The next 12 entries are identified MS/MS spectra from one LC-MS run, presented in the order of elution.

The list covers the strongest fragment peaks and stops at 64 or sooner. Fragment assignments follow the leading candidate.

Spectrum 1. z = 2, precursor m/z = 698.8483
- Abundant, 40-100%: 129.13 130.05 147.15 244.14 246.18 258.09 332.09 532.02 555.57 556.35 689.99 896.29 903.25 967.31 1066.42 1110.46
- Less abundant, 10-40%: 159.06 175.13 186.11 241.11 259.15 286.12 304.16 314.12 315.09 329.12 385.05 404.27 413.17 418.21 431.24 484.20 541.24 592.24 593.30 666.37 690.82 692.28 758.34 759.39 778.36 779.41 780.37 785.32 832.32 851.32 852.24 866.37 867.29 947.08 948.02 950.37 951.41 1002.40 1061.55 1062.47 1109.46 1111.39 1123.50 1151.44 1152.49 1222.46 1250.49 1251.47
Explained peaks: 129.13 a1 | 147.15 y1 | 246.18 y2 | 286.12 b2-H2O | 304.16 b2 | 404.27 y4 | 418.21 y8^2 | 689.99 p-H2O^2 | 778.36 b6 | 1123.50 a10 | 1151.44 b10 | 1222.46 y11-H2O or a11 | 1250.49 b11
Possible sequences:
1. RFEECISQSAVK	very likely, 90%
Measured neutral mass: 1395.682 Da

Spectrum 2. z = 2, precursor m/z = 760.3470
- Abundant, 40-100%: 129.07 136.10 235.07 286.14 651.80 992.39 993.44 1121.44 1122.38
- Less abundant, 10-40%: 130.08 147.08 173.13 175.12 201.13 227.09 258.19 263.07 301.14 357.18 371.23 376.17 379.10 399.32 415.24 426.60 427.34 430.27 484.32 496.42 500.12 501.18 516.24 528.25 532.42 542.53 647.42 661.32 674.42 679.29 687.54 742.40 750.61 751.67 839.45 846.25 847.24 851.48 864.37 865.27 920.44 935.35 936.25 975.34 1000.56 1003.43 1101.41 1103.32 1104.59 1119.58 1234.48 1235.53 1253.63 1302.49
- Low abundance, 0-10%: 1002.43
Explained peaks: 129.07 y1-H2O | 136.10 imm(Y) | 147.08 y1 | 173.13 b2 | 258.19 a3 or y2-H2O | 286.14 b3 | 371.23 a4 | 379.10 y3 | 399.32 b4 | 516.24 y4 | 528.25 b5 | 661.32 y5-H2O | 674.42 y12^2 | 679.29 y5 | 742.40 a8 | 864.37 y7 | 935.35 y8 | 936.25 y8 M+1 | 992.39 y9 | 1121.44 y10 | 1122.38 y10 M+1 | 1234.48 y11 | 1235.53 y11 M+1
Possible sequences:
1. GDLLEGANAYHCEK	very likely, 90%
Measured neutral mass: 1518.679 Da

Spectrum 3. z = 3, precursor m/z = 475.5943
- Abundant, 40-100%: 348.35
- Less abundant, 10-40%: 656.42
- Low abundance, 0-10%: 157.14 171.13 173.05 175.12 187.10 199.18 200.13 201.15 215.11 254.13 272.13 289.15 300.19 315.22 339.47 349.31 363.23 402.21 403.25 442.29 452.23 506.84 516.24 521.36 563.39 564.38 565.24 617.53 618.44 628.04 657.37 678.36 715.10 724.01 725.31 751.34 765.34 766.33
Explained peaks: 157.14 y1-H2O | 171.13 b2 | 175.12 y1 | 272.13 a3 | 300.19 b3 | 348.35 y6^2 | 442.29 y4 | 506.84 y9^2 | 516.24 b5 | 563.39 y10^2 | 628.04 y11^2 | 656.42 y12^2
Possible sequences:
1. LGELCVDPRPAVR	very likely, 90%
Measured neutral mass: 1423.761 Da

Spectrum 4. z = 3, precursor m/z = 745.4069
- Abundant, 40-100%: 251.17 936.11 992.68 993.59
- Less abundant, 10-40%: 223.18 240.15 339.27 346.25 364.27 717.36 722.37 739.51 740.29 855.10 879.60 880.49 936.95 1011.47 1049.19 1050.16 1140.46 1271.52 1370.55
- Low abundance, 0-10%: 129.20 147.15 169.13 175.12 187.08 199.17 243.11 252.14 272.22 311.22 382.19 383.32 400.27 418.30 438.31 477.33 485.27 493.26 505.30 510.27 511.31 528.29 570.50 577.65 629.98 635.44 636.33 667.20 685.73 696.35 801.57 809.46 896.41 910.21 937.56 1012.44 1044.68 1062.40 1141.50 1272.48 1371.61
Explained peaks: 129.20 y1-H2O | 147.15 y1 | 223.18 a2 | 251.17 b2 | 346.25 b3-H2O | 364.27 b3 | 400.27 y4-H2O | 418.30 y4 | 438.31 y13^3 | 477.33 b4 | 505.30 y5 | 696.35 b14-NH3^2 or b14-H2O^2 | 739.51 p-H2O^3 | 801.57 y16^2 | 809.46 y8-NH3 | 879.60 y18^2 | 936.11 y19^2 | 992.68 y20^2 | 1044.68 b21^2 | 1049.19 y21^2
Possible sequences:
1. HLLIGVSSDRGLCGAIHSSIAK	very likely, 90%
Measured neutral mass: 2233.199 Da

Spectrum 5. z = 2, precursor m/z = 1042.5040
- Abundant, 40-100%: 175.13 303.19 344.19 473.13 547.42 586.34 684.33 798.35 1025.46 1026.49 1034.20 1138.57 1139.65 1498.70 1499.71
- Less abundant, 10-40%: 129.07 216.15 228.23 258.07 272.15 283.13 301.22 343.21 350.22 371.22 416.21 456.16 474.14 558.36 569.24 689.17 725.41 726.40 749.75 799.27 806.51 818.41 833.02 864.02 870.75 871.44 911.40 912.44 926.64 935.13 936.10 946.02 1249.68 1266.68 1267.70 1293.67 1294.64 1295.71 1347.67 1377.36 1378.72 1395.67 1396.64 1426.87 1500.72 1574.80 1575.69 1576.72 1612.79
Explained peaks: 175.13 y1 | 216.15 b2 | 303.19 y2 | 344.19 b3 | 416.21 y3 | 456.16 b4-NH3 | 473.13 b4 | 474.14 b4 M+1 | 547.42 y4 | 558.36 a5 | 569.24 b5-NH3 | 586.34 b5 | 684.33 y5 | 689.17 b6 | 749.75 y12^2 | 798.35 y6 | 799.27 y6 M+1 | 806.51 y13^2 | 818.41 b7 | 911.40 y7 | 912.44 y7 M+1 | 935.13 y15^2 | 1025.46 y8 | 1026.49 y8 M+1 | 1138.57 y9 | 1139.65 y9 M+1 | 1249.68 y10-NH3 | 1266.68 y10 | 1267.70 y10 M+1 | 1378.72 y11-NH3 | 1395.67 y11 | 1396.64 y11 M+1 | 1498.70 y12 | 1499.71 y12 M+1
Possible sequences:
1. SQQEICEQLNINHMIQR	very likely, 90%
Measured neutral mass: 2082.993 Da

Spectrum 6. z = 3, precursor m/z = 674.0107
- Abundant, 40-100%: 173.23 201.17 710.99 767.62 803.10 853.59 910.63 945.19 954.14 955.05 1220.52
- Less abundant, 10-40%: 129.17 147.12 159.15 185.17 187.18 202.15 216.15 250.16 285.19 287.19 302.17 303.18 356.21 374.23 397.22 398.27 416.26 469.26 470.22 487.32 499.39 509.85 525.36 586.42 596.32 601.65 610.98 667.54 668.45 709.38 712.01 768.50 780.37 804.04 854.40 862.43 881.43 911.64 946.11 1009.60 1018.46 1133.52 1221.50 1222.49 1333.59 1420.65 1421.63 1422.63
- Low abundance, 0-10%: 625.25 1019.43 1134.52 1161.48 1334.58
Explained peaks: 129.17 y1-H2O | 147.12 y1 | 173.23 a2 | 201.17 b2 | 250.16 y2 | 287.19 a3 | 397.22 y3 | 416.26 b4 | 469.26 b5-H2O | 487.32 b5 | 509.85 y9^2 | 525.36 y4 | 596.32 y5 | 610.98 y11^2 | 667.54 y12^2 | 709.38 y6 | 710.99 y13^2 | 767.62 y14^2 | 780.37 y7 | 803.10 y15^2 | 853.59 y16^2 | 881.43 y8 | 910.63 y17^2 | 954.14 y18^2 | 1018.46 y9 | 1019.43 y9 M+1 | 1133.52 y10 | 1134.52 y10 M+1 | 1220.52 y11 | 1221.50 y11 M+1 | 1333.59 y12 | 1334.58 y12 M+1 | 1420.65 y13 | 1421.63 y13 M+1
Possible sequences:
1. ISNTAISISDHTALAQFCK	very likely, 90%
Measured neutral mass: 2019.010 Da

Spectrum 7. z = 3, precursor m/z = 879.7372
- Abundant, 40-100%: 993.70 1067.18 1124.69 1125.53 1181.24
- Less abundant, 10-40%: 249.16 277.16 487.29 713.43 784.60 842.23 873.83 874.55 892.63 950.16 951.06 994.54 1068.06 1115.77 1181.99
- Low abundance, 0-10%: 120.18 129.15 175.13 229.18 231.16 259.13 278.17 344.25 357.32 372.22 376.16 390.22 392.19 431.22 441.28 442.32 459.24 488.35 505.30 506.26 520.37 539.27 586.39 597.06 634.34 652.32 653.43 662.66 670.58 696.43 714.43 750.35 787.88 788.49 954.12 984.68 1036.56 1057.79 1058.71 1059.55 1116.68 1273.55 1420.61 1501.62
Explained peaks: 120.18 imm(F) | 175.13 y1 | 249.16 a2 | 259.13 b2-H2O | 277.16 b2 | 357.32 y7^2 | 372.22 b3-H2O | 390.22 b3 | 487.29 b4-H2O | 488.35 b4-H2O M+1 | 505.30 b4 | 506.26 b4 M+1 | 597.06 y11^2 | 652.32 b5 | 670.58 y12^2 | 713.43 y7 | 714.43 y7 M+1 | 750.35 y20^3 | 784.60 y14^2 | 787.88 y21^3 | 842.23 y15^2 or y8 | 873.83 p-H2O^3 | 892.63 y16^2 | 950.16 y17^2 | 954.12 b16-H2O^2 | 984.68 y18-H2O^2 | 993.70 y18^2 | 1036.56 y10 | 1067.18 y19^2 | 1115.77 y20-H2O^2 | 1124.69 y20^2 | 1181.24 y21^2
Possible sequences:
1. EFIDFSDTDEVFRGHEPGQAANR	near certain, 99%
Molecular formula: C114H165N33O40; Share of listed intensity explained: 70%; Backbone bonds with an ion: 12 of 22; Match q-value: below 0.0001; Measured neutral mass: 2636.190 Da; Order not fixed by the main ion series: E1-F2, T8-D9, E10-V11, G14-E16, P17-N22

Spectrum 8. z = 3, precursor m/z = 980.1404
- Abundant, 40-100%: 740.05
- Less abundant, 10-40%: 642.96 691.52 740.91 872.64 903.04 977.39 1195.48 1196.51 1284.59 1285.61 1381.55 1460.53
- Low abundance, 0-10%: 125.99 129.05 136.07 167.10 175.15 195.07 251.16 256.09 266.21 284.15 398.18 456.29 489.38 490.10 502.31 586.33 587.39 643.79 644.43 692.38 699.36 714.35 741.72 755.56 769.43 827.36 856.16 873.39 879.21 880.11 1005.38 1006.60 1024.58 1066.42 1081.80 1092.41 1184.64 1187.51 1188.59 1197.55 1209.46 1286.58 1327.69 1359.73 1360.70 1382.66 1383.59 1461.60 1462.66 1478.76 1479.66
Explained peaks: 136.07 imm(Y) | 175.15 y1 | 456.29 b5 | 489.38 y9^2 | 642.96 y12^2 | 691.52 y13^2 | 740.05 y14^2 | 872.64 y17^2 | 977.39 y9 | 1066.42 b11 | 1184.64 y23-H2O^2 | 1187.51 y11 | 1188.59 y11 M+1 | 1195.48 b12 | 1196.51 b12 M+1 | 1284.59 y12 | 1381.55 y13 | 1460.53 b15 | 1461.60 b15 M+1 | 1478.76 y14 | 1479.66 y14 M+1
Possible sequences:
1. AEPASPAQDAQEPPAPPPPLPPYASCSPR	very likely, 90%
Measured neutral mass: 2937.399 Da

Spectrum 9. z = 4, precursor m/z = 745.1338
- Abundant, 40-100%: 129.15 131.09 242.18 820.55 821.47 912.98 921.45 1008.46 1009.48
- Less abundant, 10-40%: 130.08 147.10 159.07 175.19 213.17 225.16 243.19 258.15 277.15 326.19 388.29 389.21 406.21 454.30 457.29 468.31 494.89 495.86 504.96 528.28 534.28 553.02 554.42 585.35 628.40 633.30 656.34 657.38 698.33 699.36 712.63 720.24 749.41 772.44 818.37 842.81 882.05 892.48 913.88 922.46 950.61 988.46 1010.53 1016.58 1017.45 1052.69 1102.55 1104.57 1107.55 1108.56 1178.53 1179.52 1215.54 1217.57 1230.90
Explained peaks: 129.15 y1-H2O | 147.10 y1 | 225.16 b2-NH3 | 242.18 b2 | 258.15 y2-NH3 | 388.29 y3 | 389.21 b3 | 504.96 y9^2 | 554.42 y10^2 | 628.40 y5-H2O | 749.41 y6 | 818.37 y15^2 | 820.55 y7 | 882.05 y16^2 | 912.98 y24^3 | 921.45 y8 | 922.46 y8 M+1 | 988.46 b8 | 1008.46 y9 | 1009.48 y9 M+1 | 1052.69 y19^2 | 1102.55 b9 | 1107.55 y10 | 1108.56 y10 M+1 | 1178.53 y11 | 1179.52 y11 M+1 | 1215.54 b10 | 1230.90 y22^2 or b22^2
Possible sequences:
1. LQFEEQVNNIKPDIMAVSTACEEIKK	very likely, 90%
Measured neutral mass: 2976.506 Da

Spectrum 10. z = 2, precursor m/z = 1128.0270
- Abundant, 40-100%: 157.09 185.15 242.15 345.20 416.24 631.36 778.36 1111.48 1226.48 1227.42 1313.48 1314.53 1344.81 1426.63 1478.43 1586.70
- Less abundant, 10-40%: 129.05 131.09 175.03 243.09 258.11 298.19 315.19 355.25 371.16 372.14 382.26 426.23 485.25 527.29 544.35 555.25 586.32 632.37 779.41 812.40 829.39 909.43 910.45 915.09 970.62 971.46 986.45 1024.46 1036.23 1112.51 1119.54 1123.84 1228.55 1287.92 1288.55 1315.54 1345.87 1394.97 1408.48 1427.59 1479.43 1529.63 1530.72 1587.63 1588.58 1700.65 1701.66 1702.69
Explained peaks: 157.09 a2 or y1-H2O | 175.03 y1 | 185.15 b2 | 298.19 b3 | 345.20 y3 | 416.24 y4 | 426.23 b4 | 527.29 a5 or y5-NH3 | 544.35 y5 | 555.25 b5 | 631.36 y6 | 632.37 y6 M+1 | 778.36 y7 | 779.41 y7 M+1 | 812.40 b8-NH3 | 829.39 b8 | 909.43 y8 | 910.45 y8 M+1 | 970.62 y18-H2O^2 | 1024.46 y9 | 1036.23 y19^2 | 1111.48 y10 | 1112.51 y10 M+1 | 1226.48 y11 | 1227.42 y11 M+1 | 1313.48 y12 | 1314.53 y12 M+1 | 1426.63 y13 | 1427.59 y13 M+1 | 1529.63 y14 | 1530.72 y14 M+1 | 1586.70 y15 | 1587.63 y15 M+1 | 1700.65 y16 | 1701.66 y16 M+1
Possible sequences:
1. AILQENGCLSDSDMFSQAGLR	very likely, 90%
Measured neutral mass: 2254.039 Da

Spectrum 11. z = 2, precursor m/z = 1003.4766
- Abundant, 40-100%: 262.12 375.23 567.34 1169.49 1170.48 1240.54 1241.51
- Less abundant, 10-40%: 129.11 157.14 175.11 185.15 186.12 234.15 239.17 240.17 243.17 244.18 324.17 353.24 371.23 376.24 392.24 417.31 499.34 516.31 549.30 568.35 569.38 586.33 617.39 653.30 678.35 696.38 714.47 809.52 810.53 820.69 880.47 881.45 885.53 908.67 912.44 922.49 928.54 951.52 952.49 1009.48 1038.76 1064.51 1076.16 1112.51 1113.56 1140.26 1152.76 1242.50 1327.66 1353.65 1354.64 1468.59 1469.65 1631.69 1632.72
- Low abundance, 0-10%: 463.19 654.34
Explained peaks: 157.14 y1-H2O | 175.11 y1 | 234.15 a2 | 262.12 b2 | 375.23 b3 | 376.24 b3 M+1 | 417.31 y3 | 516.31 y4 | 617.39 y5 | 653.30 b5 | 922.49 y8 | 1009.48 y9 | 1112.51 y10 | 1113.56 y10 M+1 | 1169.49 y11 | 1170.48 y11 M+1 | 1240.54 y12 | 1241.51 y12 M+1 | 1353.65 y13 | 1354.64 y13 M+1 | 1468.59 y14 | 1469.65 y14 M+1 | 1631.69 y15 | 1632.72 y15 M+1
Possible sequences:
1. NFLYDIAGCSGTFTVQNR	very likely, 90%
Measured neutral mass: 2004.939 Da

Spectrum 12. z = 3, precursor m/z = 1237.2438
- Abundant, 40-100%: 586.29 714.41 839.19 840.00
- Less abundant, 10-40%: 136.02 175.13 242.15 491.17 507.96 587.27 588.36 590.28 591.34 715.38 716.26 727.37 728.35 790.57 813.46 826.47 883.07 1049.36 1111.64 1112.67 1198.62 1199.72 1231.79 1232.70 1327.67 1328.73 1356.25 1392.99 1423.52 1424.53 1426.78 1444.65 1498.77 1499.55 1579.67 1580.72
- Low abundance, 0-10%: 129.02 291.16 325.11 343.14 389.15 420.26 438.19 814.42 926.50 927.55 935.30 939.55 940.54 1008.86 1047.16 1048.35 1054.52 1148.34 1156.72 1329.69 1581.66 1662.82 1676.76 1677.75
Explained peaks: 129.02 y1-H2O | 136.02 imm(Y) | 242.15 b2 | 291.16 y3 | 389.15 b3 | 420.26 y4 | 491.17 y5 | 590.28 y6 | 727.37 y7 | 790.57 y15^2 | 826.47 y8 | 839.19 y16^2 | 939.55 y9 | 1198.62 b21-H2O^2 | 1423.52 b11 | 1424.53 b11 M+1 | 1579.67 y15 | 1676.76 y16 | 1677.75 y16 M+1
Possible sequences:
1. (+42.01)-AQFDTEYQRLEASYSDSPPGEEDLLVHVAEGSK	very likely, 90%
Molecular formula: C161H241N41O60; Share of listed intensity explained: 31%; Backbone bonds with an ion: 12 of 32; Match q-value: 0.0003; Measured neutral mass: 3708.710 Da; Order not fixed by the main ion series: A1-Q2, D4-E11, A12-S17, P19-L24, G31-K33

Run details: Organism of origin: Homo sapiens. The study asks whether the two splice isoforms of CDC42, the ubiquitous (CDC42u) and the brain isoform (CDC42b), bind different partners. GFP-tagged constitutively active forms of each isoform, and a GFP-only control, were expressed in HEK cells and pulled down with GFP-Trap beads. Co-precipitated proteins were identified by LC-MS/MS with 4 replicates per condition. Recorded for this sample: strain: HEK; material: cell lysate; extract: GFP-Trap immunoprecipitation, on-bead trypsin/LysC digest; time: 2 days after transfection. Peptides were produced with trypsin as the protease. The peptide ions were fragmented by HCD; the mass spectrometer was Orbitrap Fusion. MS2 resolution: low (0.5 m/z tolerance).